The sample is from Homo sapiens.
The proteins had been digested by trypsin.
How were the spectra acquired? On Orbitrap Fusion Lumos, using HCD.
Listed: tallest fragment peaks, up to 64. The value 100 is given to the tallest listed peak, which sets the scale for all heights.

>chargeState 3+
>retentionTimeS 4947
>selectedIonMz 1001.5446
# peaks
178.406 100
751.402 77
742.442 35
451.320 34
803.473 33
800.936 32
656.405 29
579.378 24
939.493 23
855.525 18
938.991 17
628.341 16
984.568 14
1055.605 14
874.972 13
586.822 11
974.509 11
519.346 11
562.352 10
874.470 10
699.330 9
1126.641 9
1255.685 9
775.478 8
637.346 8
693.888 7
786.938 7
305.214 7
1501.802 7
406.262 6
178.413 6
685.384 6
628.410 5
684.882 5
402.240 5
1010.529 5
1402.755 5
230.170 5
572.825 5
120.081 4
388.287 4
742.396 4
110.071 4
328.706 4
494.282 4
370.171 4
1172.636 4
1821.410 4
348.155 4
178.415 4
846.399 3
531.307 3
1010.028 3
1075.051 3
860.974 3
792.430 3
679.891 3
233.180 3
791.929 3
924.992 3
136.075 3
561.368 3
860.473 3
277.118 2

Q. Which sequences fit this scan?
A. [+304.2071]-TIHFPSGQTLDVFEAAELYQK[+304.2071]
Certainty: very high, 99%

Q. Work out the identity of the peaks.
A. b11²⁺ 751.402, y3 742.442, y1 451.320, b4 803.473, b12²⁺ 800.936, b3 656.405, y2 579.378, b14²⁺ iso1 939.493, y4 855.525, b14²⁺ 938.991, y8²⁺ 628.341, y5 984.568, y6 1055.605, b13²⁺ iso1 874.972, b8²⁺ 586.822, b15²⁺ 974.509, b2 519.346, y2-NH3 562.352, b13²⁺ 874.470, y7 1126.641, y8 1255.685, a4 775.478, b9²⁺ 637.346, b10²⁺ 693.888, cleaved tag 305.214, b11 1501.802, b1 406.262, b10-H2O²⁺ iso1 685.384, a3 628.410, b10-H2O²⁺ 684.882, b4²⁺ 402.240, b16²⁺ iso1 1010.529, y9 1402.755, imm(F) 120.081, b11-H2O²⁺ 742.396, imm(H) 110.071, b3²⁺ 328.706, b6²⁺ 494.282, internal PSGQ 370.171, b8 1172.636, internal FEA 348.155, b16²⁺ 1010.028, b12-NH3²⁺ 792.430, b12-H2O²⁺ 791.929, imm(Y) 136.075, y2-H2O 561.368, internal FE 277.118

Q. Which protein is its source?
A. Iron-responsive element-binding protein 2 (IREB2, P48200), residues 816 to 836.

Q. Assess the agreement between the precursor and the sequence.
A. Theory gives m/z 1001.5421; the error is then +2.4 ppm.